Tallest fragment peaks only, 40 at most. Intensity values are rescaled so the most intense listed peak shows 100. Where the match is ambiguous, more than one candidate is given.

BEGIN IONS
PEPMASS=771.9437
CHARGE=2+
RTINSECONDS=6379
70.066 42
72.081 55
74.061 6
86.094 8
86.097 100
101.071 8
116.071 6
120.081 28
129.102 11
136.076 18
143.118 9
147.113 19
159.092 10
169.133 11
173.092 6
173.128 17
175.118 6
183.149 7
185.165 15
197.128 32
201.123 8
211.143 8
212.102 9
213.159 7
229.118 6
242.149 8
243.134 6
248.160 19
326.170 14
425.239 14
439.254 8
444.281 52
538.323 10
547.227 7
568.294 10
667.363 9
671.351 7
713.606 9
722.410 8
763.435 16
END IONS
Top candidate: VPLDLEIGYVPVTK
Reliability: very strong
Other possibilities: none
Calculated monoisotopic mass: 1541.8705 Da
Mass error: +1.5 ppm
Cleavages seen: 9 of 13
Protein match: DNA-directed RNA polymerase subunit beta (CNAG_06611, J9VN76)
Protein positions: 622-635
Precursor neutral mass: 1541.873 Da
Stretches of unproven order: L3-D4, G8-V10, P11-V12
Annotation: 147.113 y1, 248.160 y2, 444.281 y4, 763.435 y7, 722.410 y13^2, 197.128 b2, 425.239 b4, 538.323 b5, 667.363 b6, 129.102 y1-H2O, 169.133 a2, 173.128 int(VT-CO), 183.149 int(PL-CO), 201.123 int(VT), 211.143 int(PL), 229.118 int(LD), 243.134 int(LE), 326.170 int(PLD), 439.254 int(PLDL), 568.294 int(PLDLE), 70.066 immonium P, 72.081 immonium V, 74.061 immonium T, 86.097 immonium L/I, 136.076 immonium Y

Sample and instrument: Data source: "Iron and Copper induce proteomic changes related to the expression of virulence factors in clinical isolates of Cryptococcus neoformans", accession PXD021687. The sample was prepared from Cryptococcus neoformans VNI. Experimental condition: strain: clinical isolate 2807 (VNI); material: cytoplasmic protein extract of yeast cells; medium: minimal medium. The digesting enzyme was trypsin. The spectra were recorded on Q Exactive HF.